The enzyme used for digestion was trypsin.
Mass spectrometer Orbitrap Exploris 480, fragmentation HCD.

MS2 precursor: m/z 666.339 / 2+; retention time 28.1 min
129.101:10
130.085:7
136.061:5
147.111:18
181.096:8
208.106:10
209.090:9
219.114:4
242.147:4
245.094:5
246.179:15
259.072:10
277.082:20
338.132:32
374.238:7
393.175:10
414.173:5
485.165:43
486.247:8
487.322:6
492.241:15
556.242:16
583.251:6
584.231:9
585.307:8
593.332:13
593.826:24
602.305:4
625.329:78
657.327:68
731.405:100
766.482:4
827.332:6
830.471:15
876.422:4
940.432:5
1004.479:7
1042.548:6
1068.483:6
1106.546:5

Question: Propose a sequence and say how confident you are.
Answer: QPEM[Oxidation]VPM[Oxidation]LQVK
Probability correct: 99%

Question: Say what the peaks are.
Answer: y(1)-H2O (129.101), y(1)-NH3 (130.085), y(1) (147.111), b(2)-H2O (208.106), b(2)-NH3 (209.090), int LQ (242.147), int PM[Oxidation] (245.094), y(2) (246.179), int EM[Oxidation]-H2O (259.072), int EM[Oxidation] (277.082), b(3)-NH3 (338.132), y(3) (374.238), b(4)-NH3 (485.165), y(4) (487.322), b(5)-H2O (583.251), b(5)-NH3 (584.231), y(10)(2+) (602.305), p-H2O(2+) (657.327), y(6) (731.405), b(7)-H2O (827.332), y(7) (830.471), y(9)-CH4SO (1042.548), b(9)-H2O (1068.483), y(9) (1106.546)

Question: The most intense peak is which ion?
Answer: Peak at m/z 731.405, assigned y(6): the last 6 residues (PMLQVK), charge 1+.